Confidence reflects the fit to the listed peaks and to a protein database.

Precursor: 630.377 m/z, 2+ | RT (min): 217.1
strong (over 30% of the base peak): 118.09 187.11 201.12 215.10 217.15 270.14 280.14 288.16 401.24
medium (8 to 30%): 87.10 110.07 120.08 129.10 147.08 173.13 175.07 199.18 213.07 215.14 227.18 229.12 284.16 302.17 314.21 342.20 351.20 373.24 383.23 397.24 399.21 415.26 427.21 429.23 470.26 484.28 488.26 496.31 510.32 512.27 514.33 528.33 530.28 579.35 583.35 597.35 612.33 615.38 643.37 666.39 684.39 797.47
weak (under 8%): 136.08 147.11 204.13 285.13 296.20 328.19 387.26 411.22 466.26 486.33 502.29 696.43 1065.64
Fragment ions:
- 118.09: y1
- 147.08: a2
- 175.07: b2
- 217.15: y2
- 270.14: b3-H2O
- 284.16: int LTS-H2O
- 288.16: b3
- 296.20: int SLI-H2O
- 302.17: int LTS
- 314.21: int SLI
- 328.19: int LDV
- 342.20: int LLD
- 373.24: a4
- 383.23: b4-H2O
- 401.24: b4
- 415.26: int ILTS
- 429.23: int SLLD
- 486.33: a5
- 496.31: b5-H2O
- 514.33: b5
- 597.35: b6-H2O
- 615.38: b6
- 684.39: b7-H2O
- 797.47: b8-H2O
Possible identities: {"SSLILTSLLDVV": "99%"}
Formula: C57H102N12O19; Share of listed intensity explained: 51%; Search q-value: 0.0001; Protein match: Beta-mannosidase (MANBA, H0YZQ4); Protein's organism: Taeniopygia guttata; Measured neutral mass: 1258.739 Da

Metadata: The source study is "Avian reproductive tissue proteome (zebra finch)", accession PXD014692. Sample species: Taeniopygia guttata. Conditions of this sample: run type: fraction series; extract: RIPA buffer protein extract, SDS-PAGE in-gel tryptic digest. Protease for the digest: trypsin. The spectra come from Q Exactive, and fragmentation was by HCD.